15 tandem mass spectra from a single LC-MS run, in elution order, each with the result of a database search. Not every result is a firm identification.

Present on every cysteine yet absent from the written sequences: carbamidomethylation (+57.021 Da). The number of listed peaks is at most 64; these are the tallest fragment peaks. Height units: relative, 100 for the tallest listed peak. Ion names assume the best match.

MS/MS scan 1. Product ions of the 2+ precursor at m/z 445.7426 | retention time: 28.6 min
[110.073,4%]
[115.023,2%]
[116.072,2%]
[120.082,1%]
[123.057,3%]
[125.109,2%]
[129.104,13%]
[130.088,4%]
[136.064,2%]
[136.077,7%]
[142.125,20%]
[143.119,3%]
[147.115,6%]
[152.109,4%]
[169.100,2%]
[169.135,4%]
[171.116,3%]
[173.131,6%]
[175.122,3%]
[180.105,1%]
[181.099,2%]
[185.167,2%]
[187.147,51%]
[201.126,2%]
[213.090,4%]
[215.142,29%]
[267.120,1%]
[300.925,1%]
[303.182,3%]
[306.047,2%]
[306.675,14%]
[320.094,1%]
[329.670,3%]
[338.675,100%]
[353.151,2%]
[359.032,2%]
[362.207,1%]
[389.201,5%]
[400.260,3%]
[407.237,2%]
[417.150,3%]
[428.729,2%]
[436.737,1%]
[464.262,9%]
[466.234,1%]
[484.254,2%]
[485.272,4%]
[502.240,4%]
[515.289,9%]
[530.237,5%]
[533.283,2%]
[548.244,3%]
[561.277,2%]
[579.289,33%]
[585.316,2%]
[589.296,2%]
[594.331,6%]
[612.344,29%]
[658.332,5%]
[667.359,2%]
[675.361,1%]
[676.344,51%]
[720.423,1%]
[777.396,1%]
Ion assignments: 129.104 is y1-H2O, 130.088 is y1-NH3, 147.115 is y1, 187.147 is a2, 213.090 is internal-PN(deam), 215.142 is b2, 306.675 is y6-CH4SO++, 320.094 is internal-N(deam)GM(ox), 338.675 is y6++, 389.201 is y7++, 400.260 is y4-CH4SO, 407.237 is y3, 417.150 is internal-PN(deam)GM(ox), 436.737 is prec-H2O++, 464.262 is y4, 466.234 is b5-H2O, 515.289 is y5-CH4SO, 530.237 is internal-PN(deam)GM(ox)I, 579.289 is y5, 612.344 is y6-CH4SO, 676.344 is y6, 777.396 is y7
Likeliest peptide: ITPN(deam)GM(ox)IK
Estimated confidence: 0.99

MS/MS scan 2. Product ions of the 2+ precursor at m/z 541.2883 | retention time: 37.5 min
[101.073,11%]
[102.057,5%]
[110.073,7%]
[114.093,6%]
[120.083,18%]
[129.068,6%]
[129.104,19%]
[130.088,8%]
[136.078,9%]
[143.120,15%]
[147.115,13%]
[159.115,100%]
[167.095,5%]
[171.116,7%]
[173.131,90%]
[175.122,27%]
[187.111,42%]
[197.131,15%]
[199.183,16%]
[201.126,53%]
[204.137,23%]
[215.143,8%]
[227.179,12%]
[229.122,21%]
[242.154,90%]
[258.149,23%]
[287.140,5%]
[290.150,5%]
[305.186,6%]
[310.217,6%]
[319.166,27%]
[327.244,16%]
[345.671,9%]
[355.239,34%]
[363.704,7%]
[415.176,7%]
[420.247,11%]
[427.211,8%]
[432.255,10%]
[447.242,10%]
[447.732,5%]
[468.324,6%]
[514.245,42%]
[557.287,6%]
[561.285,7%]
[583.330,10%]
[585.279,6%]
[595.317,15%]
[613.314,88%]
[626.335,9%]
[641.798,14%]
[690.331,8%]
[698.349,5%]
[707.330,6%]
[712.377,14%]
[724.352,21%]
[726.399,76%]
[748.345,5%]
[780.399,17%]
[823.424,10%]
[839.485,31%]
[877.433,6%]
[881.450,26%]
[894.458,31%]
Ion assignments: 101.073 is Imm-Q, 129.104 is y1-H2O, 130.088 is y1-NH3, 136.078 is Imm-Y, 147.115 is y1, 173.131 is a2, 187.111 is y2-NH3, 201.126 is b2, 204.137 is y2, 287.140 is internal-TGQ, 319.166 is y3, 432.255 is y4, 595.317 is y5, 780.399 is y7, 881.450 is y8
Likeliest peptide: SLTGQYLN(deam)GK
Estimated confidence: 0.99

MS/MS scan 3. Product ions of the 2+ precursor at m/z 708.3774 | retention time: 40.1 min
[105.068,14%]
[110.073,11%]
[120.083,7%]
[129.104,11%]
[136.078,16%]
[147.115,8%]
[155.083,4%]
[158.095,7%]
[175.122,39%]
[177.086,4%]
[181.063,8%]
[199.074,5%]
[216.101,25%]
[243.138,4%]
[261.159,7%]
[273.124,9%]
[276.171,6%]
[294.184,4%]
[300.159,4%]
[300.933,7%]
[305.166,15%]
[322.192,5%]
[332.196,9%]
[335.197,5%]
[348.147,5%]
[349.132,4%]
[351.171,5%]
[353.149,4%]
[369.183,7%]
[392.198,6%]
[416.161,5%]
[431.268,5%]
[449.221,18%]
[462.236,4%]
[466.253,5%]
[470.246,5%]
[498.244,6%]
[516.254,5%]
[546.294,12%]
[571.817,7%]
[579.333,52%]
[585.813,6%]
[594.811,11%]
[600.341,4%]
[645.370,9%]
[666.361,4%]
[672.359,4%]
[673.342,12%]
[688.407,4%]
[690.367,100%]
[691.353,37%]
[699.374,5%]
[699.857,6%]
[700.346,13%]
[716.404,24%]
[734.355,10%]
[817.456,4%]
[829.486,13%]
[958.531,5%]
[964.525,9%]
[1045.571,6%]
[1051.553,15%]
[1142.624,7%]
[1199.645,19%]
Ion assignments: 129.104 is y1-H2O, 147.115 is y1, 199.074 is b2-NH3, 216.101 is b2, 261.159 is y2, 273.124 is b3, 332.196 is y3, 353.149 is b4-NH3, 431.268 is y4, 546.294 is y5, 571.817 is y11++, 645.370 is y6, 699.374 is y7-NH3, 716.404 is y7, 829.486 is y8, 958.531 is y9, 1045.571 is y10, 1142.624 is y11, 1199.645 is y12
Likeliest peptide: SQGPSEIAVDVANK as its M+1 isotope
Estimated confidence: 0.99

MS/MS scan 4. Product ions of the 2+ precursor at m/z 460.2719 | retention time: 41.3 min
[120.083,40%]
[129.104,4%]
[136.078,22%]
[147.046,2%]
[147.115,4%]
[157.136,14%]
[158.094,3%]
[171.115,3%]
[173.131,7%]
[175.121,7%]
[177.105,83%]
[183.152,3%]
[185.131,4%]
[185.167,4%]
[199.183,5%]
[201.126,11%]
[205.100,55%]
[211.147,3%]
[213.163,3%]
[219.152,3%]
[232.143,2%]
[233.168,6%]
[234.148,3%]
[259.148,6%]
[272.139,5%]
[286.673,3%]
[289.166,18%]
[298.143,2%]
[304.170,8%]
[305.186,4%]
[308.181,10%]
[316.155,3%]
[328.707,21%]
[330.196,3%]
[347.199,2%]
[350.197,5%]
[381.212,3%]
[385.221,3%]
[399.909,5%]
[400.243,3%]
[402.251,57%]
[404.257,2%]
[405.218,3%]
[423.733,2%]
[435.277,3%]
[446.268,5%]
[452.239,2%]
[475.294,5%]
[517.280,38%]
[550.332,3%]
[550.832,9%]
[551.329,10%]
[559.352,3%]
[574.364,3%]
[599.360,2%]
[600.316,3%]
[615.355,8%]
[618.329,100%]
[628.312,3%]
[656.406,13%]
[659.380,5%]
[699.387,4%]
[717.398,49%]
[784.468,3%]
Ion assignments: 129.104 is y1-H2O, 136.078 is Imm-Y, 147.115 is y1, 205.100 is a2, 234.148 is y2, 305.186 is y3, 404.257 is y4, 475.294 is y5, 574.364 is y6, 615.355 is b6
Likeliest peptide: YS(-h2o)LVAVASK
Estimated confidence: 0.40

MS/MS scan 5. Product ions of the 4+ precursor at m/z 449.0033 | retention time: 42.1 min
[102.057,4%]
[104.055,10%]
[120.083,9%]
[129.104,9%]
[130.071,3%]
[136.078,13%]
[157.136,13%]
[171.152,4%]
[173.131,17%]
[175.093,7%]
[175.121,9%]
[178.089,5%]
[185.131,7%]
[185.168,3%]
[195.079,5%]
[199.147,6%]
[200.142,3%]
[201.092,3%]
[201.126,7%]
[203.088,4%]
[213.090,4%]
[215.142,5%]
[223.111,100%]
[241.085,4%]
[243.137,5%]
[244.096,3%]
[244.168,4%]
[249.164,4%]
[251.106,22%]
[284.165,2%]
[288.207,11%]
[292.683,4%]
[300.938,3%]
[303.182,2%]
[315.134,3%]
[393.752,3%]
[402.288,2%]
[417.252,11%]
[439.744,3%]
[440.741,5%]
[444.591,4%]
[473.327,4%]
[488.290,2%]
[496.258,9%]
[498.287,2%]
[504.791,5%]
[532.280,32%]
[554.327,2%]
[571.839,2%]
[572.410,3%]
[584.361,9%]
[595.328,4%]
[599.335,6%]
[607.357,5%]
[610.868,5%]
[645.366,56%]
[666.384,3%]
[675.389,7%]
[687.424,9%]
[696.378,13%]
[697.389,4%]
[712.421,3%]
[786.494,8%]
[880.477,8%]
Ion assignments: 102.057 is a1, 175.121 is y1, 241.085 is b2-H2O, 303.182 is y2, 440.741 is y7++, 488.290 is y12+++, 504.791 is y8++, 554.327 is y9++, 610.868 is y10++, 666.384 is y11-H2O++, 675.389 is y11++, 880.477 is y7
Likeliest peptide: EEALELVKPHLTEQR as its M+1 isotope
Estimated confidence: 0.90

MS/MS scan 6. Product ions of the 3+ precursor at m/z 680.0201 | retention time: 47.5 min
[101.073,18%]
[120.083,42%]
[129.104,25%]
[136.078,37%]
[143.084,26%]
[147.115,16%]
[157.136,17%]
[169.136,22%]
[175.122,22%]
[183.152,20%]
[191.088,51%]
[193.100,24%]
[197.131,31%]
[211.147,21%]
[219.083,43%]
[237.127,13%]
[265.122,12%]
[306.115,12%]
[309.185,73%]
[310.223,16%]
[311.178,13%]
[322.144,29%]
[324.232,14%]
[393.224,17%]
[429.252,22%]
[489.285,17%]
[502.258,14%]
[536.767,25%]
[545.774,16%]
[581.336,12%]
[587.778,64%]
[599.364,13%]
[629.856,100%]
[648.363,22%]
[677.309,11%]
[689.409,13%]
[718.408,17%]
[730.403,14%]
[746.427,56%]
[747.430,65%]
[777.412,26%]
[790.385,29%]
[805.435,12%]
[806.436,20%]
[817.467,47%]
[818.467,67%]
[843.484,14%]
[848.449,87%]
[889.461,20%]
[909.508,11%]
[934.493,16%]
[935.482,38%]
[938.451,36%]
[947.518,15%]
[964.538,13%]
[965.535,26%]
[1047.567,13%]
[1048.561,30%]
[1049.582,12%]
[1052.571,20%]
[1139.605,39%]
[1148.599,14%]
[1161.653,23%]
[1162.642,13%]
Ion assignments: 129.104 is y1-H2O, 147.115 is y1, 191.088 is a2, 219.083 is b2, 502.258 is b9++, 536.767 is b10-H2O++, 545.774 is b10++, 648.363 is y6, 677.309 is b6, 777.412 is y7, 790.385 is b7, 848.449 is y8, 889.461 is b8, 947.518 is y9, 1148.599 is y11
Likeliest peptide: M(ox)ANKTDLVNSVAEATELSK as its M+1 isotope
Estimated confidence: 0.90

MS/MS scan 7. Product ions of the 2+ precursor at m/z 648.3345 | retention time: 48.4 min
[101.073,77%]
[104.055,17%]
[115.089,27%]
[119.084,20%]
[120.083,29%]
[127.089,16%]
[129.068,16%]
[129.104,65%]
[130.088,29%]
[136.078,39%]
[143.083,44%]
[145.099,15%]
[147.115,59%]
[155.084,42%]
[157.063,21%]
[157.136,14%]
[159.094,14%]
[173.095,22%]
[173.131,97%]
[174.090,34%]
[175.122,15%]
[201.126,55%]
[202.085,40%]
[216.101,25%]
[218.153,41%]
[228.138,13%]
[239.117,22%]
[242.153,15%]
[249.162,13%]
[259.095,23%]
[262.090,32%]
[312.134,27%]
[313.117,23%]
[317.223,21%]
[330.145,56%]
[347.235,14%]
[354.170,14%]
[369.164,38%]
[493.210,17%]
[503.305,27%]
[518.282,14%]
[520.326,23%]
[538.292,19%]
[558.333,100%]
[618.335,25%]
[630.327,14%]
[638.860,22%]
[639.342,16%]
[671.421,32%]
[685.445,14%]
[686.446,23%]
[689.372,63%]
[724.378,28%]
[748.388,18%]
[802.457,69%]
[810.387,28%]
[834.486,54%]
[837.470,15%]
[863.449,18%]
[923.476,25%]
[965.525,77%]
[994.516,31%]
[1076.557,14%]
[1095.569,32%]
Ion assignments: 101.073 is Imm-Q, 129.104 is y1-H2O, 130.088 is y1-NH3, 136.078 is Imm-Y, 147.115 is y1, 159.094 is Imm-W, 174.090 is a2, 201.126 is y2-NH3, 202.085 is b2, 218.153 is y2, 312.134 is b3-H2O, 313.117 is b3-NH3, 317.223 is y3, 330.145 is b3, 493.210 is b4, 503.305 is y4, 538.292 is y9-H2O++, 618.335 is y5, 689.372 is y6, 802.457 is y7, 965.525 is y8, 1076.557 is y9-NH3
Likeliest peptide: NSQYLADWVAK as its M+1 isotope
Estimated confidence: 0.99

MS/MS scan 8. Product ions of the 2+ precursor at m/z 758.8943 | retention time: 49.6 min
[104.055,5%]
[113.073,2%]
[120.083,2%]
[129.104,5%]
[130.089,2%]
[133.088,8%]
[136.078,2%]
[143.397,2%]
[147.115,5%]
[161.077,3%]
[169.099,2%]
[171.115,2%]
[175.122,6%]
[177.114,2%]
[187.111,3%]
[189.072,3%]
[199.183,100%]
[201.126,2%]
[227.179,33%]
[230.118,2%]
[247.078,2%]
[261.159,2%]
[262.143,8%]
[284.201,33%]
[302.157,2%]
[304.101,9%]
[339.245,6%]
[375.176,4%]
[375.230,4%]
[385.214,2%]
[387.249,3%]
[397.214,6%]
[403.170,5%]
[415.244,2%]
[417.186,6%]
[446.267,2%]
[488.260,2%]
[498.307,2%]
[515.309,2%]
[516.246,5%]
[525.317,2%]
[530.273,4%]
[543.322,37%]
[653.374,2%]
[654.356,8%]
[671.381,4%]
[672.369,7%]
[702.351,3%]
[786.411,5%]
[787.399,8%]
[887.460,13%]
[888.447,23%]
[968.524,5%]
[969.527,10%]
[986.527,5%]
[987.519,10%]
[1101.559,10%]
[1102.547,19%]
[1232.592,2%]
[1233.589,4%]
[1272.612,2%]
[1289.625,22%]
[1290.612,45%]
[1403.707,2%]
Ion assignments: 104.055 is Imm-M, 129.104 is y1-H2O, 130.089 is y1-NH3, 147.115 is y1, 161.077 is internal-GM-CO, 169.099 is internal-PA, 171.115 is internal-IG, 189.072 is internal-GM, 199.183 is a2, 201.126 is internal-VT, 227.179 is b2, 247.078 is internal-MD, 262.143 is y2, 284.201 is b3, 302.157 is internal-IGM, 304.101 is internal-GMD, 375.230 is y3, 387.249 is a4, 397.214 is internal-PALD, 403.170 is internal-GMDV, 415.244 is b4, 417.186 is internal-IGMD, 446.267 is y4, 525.317 is y5-H2O, 530.273 is b5, 543.322 is y5, 654.356 is y6-H2O, 672.369 is y6, 702.351 is y13++, 787.399 is y7, 888.447 is y8, 987.519 is y9, 1102.547 is y10, 1233.589 is y11, 1272.612 is y12-H2O, 1290.612 is y12, 1403.707 is y13
Likeliest peptide: IIGMDVTDQ(deam)PALDK
Estimated confidence: 0.55

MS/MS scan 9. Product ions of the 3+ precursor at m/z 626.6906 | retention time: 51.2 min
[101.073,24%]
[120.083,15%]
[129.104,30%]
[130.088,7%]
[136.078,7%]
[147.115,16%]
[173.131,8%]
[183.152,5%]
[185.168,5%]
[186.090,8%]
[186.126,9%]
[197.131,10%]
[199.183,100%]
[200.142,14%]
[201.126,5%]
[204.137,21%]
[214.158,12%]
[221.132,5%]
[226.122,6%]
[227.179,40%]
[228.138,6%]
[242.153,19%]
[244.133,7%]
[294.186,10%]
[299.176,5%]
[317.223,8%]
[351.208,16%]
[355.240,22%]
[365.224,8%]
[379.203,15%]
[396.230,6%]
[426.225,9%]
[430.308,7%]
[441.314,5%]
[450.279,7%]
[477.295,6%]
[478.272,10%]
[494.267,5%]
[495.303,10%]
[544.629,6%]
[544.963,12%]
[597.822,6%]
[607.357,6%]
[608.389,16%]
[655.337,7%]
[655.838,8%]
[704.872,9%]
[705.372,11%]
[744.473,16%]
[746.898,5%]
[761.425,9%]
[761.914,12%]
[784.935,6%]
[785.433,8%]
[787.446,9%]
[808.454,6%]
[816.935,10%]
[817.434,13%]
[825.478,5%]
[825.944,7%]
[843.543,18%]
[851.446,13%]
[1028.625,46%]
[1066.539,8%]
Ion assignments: 101.073 is Imm-Q, 120.083 is Imm-F, 129.104 is y1-H2O, 130.088 is y1-NH3, 147.115 is y1, 199.183 is a2, 227.179 is b2, 294.186 is y2, 355.240 is b3, 365.224 is y3, 426.225 is y7++, 494.267 is y4, 597.822 is y10++, 607.357 is y5, 655.337 is y11++, 655.838 is y11++ isotope, 704.872 is y12++, 705.372 is y12++ isotope, 787.446 is y7-CH4SO, 816.935 is y14-NH3++, 817.434 is y14-NH3++ isotope, 851.446 is y7, 1066.539 is y9
Likeliest peptide: LLQIVDKNTPM(ox)LEAFK as its M+2 isotope
Estimated confidence: 0.98

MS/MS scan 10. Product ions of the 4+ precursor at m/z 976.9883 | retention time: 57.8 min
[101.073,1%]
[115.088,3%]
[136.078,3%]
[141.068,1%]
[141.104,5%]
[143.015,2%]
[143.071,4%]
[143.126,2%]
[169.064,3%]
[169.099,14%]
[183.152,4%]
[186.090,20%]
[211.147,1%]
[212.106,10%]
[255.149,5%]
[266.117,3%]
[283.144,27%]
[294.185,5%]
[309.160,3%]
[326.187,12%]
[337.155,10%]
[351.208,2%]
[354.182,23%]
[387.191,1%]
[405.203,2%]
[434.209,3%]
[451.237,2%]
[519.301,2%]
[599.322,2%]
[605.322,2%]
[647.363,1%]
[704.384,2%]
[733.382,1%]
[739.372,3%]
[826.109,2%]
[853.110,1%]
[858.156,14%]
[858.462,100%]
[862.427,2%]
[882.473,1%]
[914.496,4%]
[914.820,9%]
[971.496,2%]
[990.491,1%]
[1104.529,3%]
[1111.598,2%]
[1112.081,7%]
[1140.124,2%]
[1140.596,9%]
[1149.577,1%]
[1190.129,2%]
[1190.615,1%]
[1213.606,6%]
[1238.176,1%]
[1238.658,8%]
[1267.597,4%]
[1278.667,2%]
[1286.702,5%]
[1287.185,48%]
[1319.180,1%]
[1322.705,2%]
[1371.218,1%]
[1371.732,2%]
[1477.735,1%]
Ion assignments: 101.073 is Imm-Q, 136.078 is Imm-Y, 387.191 is y3-H2O, 405.203 is y3, 605.322 is y5, 733.382 is y6, 739.372 is y12++, 862.427 is y7, 990.491 is y8, 1104.529 is y9, 1149.577 is b23++, 1213.606 is b24++, 1267.597 is y10, 1477.735 is y12
Likeliest peptide: GGNGGLDLADKVVNAIDEHTGTYQPIYNQEQSIEEK as its M+2 isotope
Estimated confidence: 0.50
Other candidates: GGN(deam)GGLDLADKVVNAIDEHTGTYQPIYNQEQSIEEK as its M+1 isotope 0.05
A deamidated peptide is hard to tell from a heavier isotope of the unmodified one.

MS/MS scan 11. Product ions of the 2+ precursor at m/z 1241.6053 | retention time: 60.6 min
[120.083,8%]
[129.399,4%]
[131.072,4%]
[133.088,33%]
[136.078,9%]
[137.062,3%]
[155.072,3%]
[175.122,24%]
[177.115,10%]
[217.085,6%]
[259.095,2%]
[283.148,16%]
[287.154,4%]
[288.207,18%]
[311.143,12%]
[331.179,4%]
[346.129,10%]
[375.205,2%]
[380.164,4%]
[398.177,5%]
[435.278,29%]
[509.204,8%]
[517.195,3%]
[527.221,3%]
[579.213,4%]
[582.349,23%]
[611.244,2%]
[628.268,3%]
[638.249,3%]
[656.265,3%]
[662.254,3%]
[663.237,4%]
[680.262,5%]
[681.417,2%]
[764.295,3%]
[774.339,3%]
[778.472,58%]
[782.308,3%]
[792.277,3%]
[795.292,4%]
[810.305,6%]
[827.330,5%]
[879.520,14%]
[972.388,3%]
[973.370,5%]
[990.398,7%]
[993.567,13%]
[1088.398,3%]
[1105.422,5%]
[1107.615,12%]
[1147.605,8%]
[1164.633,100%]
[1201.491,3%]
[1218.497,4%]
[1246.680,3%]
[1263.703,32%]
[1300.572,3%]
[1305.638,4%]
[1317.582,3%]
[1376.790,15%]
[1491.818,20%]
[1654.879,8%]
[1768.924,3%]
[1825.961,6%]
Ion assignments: 120.083 is Imm-F, 136.078 is Imm-Y, 175.122 is y1, 217.085 is internal-SE, 259.095 is internal-EE, 283.148 is a2, 288.207 is y2, 311.143 is b2, 346.129 is internal-SEE, 380.164 is b3-H2O, 398.177 is b3, 435.278 is y3, 527.221 is b4, 582.349 is y4, 628.268 is a5, 638.249 is b5-H2O, 656.265 is b5, 681.417 is y5, 778.472 is y6, 810.305 is b7-NH3, 827.330 is b7, 879.520 is y7, 972.388 is b8-H2O, 973.370 is b8-NH3, 990.398 is b8, 993.567 is y8, 1088.398 is b9-NH3, 1105.422 is b9, 1107.615 is y9, 1147.605 is y10-NH3, 1164.633 is y10, 1201.491 is b10-NH3, 1246.680 is y11-NH3, 1263.703 is y11, 1317.582 is b11, 1376.790 is y12, 1491.818 is y13, 1654.879 is y14, 1768.924 is y15, 1825.961 is y16
Likeliest peptide: FYSEEGNYDLVGNNTPVFFIR as its M+1 isotope
Estimated confidence: 0.99

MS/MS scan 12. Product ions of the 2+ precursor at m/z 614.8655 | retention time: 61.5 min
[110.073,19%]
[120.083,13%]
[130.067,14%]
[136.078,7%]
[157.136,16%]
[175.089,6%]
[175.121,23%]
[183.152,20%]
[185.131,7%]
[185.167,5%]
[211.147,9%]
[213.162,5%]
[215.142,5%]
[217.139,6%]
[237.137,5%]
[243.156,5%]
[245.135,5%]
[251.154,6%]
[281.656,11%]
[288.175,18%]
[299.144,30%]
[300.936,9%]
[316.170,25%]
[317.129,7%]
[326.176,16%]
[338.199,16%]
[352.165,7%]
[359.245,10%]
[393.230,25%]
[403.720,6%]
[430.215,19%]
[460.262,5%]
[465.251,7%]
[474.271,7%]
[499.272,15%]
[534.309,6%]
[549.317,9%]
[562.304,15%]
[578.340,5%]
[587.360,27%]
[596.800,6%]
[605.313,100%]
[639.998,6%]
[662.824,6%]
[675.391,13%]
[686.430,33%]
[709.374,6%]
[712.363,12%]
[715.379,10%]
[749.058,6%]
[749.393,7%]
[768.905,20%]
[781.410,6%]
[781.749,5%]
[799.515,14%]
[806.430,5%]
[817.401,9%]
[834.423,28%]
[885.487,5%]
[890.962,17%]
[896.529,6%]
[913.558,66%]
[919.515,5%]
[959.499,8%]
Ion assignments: 175.121 is y1, 288.175 is a2, 316.170 is b2, 359.245 is y3, 430.215 is b3, 474.271 is y4, 549.317 is y9-H2O++, 587.360 is y5, 686.430 is y6, 799.515 is y7, 896.529 is y8-NH3, 913.558 is y8
Likeliest peptide: LW(ox)NLVLDALR
Estimated confidence: 0.75

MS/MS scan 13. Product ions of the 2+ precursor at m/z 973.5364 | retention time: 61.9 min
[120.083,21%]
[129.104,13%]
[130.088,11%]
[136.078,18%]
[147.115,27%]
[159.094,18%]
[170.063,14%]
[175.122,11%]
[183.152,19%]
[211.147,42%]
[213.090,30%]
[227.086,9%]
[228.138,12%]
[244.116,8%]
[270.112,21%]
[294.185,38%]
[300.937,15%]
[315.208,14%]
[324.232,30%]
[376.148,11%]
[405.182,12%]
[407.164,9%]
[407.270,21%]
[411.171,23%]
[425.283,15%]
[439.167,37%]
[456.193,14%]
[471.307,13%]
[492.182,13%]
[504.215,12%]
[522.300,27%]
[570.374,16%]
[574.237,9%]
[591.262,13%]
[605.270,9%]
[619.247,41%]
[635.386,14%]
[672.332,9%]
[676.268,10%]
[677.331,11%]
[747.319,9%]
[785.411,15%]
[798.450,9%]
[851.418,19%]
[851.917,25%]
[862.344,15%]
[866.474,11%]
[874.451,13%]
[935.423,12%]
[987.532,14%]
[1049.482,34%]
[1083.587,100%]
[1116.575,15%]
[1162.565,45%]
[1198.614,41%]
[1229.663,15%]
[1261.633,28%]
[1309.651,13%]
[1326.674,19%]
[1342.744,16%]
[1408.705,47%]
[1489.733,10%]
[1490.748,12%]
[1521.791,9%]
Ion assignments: 120.083 is Imm-F, 136.078 is Imm-Y, 175.122 is y1, 294.185 is b3-H2O, 324.232 is internal-PLI, 407.270 is b4-H2O, 425.283 is b4, 570.374 is internal-PLIFV, 866.474 is y15++, 1049.482 is y9, 1162.565 is y10, 1261.633 is y11, 1408.705 is y12, 1521.791 is y13
Likeliest peptide: LTPLIFVINNN(-nh3)GYTVER
Estimated confidence: 0.35
Other candidates: LTPLIFVINN(-nh3)NGYTVER 0.35
Same sequence; the site is what is uncertain.

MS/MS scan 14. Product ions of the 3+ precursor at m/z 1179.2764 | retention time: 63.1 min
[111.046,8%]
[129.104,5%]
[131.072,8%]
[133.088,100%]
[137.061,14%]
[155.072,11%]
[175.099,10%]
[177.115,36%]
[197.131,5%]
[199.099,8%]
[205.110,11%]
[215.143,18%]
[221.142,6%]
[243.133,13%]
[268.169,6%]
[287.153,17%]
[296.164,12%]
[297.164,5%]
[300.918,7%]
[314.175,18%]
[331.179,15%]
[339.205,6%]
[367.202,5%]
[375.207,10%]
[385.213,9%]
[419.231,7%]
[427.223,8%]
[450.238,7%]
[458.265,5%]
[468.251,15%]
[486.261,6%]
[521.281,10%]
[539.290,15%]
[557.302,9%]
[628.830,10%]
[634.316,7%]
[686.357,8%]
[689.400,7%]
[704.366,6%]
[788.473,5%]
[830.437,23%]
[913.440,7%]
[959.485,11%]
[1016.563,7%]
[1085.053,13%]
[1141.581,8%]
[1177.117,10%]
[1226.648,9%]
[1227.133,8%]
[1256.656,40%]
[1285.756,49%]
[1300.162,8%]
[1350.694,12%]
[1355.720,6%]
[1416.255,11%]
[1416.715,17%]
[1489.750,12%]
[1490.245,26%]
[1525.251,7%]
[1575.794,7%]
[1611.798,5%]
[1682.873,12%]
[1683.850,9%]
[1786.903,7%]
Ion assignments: 129.104 is y1-H2O, 215.143 is a2, 243.133 is b2, 296.164 is b3-H2O, 314.175 is b3, 367.202 is b4-H2O, 385.213 is b4, 419.231 is internal-TFVA, 427.223 is internal-PTEV, 458.265 is a5, 468.251 is b5-H2O, 486.261 is b5, 539.290 is b6-H2O, 557.302 is b6, 628.830 is y11++, 634.316 is y5, 686.357 is b7-H2O, 704.366 is b7, 830.437 is y7, 959.485 is y8, 1085.053 is y20++, 1141.581 is y21++, 1177.117 is y22++, 1226.648 is y23++, 1256.656 is y11, 1300.162 is y24++, 1350.694 is y25++, 1355.720 is y12, 1489.750 is y27++, 1490.245 is y27++ isotope, 1525.251 is y28++, 1575.794 is y29++, 1682.873 is y15
Likeliest peptide: ELAATAFMTFVAIGEDGKPTEVPTVEPVTEEQK as its M+1 isotope
Estimated confidence: 0.99

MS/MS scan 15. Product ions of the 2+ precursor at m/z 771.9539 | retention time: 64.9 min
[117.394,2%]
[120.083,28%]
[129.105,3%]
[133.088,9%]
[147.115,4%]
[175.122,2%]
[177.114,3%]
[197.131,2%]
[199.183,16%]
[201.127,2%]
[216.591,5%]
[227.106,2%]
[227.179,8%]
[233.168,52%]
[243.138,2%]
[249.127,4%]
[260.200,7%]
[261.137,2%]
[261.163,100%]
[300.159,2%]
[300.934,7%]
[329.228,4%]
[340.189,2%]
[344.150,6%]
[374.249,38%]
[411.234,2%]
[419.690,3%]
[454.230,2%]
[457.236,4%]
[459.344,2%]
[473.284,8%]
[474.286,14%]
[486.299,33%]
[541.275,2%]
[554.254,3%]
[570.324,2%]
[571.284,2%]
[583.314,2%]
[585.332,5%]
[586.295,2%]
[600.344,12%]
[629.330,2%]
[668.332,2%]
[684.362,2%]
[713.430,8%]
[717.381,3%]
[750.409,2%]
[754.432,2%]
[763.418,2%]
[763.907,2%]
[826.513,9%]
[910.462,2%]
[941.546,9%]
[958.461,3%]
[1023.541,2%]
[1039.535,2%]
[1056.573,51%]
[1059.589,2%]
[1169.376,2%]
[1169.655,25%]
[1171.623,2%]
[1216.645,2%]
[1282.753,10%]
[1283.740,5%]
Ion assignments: 120.083 is Imm-F, 129.105 is y1-H2O, 147.115 is y1, 199.183 is internal-LL-CO, 227.106 is internal-PE, 227.179 is internal-LL, 233.168 is a2, 243.138 is internal-EI, 260.200 is y2, 261.163 is b2, 340.189 is internal-PEI, 344.150 is internal-LN(deam)D, 374.249 is b3, 457.236 is internal-LLN(deam)D, 486.299 is y4, 583.314 is y5-NH3, 585.332 is y10++, 600.344 is y5, 713.430 is y6, 826.513 is y7, 941.546 is y8, 1056.573 is y9, 1169.655 is y10, 1282.753 is y11
Likeliest peptide: LFLLN(deam)DLLNPEIK
Estimated confidence: 0.99

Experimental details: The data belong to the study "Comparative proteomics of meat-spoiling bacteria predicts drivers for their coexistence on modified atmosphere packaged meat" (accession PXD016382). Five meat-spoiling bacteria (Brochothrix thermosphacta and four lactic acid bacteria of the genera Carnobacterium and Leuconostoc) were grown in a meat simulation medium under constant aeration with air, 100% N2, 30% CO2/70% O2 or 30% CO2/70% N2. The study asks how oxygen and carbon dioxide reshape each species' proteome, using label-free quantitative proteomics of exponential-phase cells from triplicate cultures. Sample conditions: material: bacterial cells; medium: meat simulation medium; time: exponential growth phase. Protease: trypsin. Note that the data were acquired on Q Exactive HF-X with HCD fragmentation.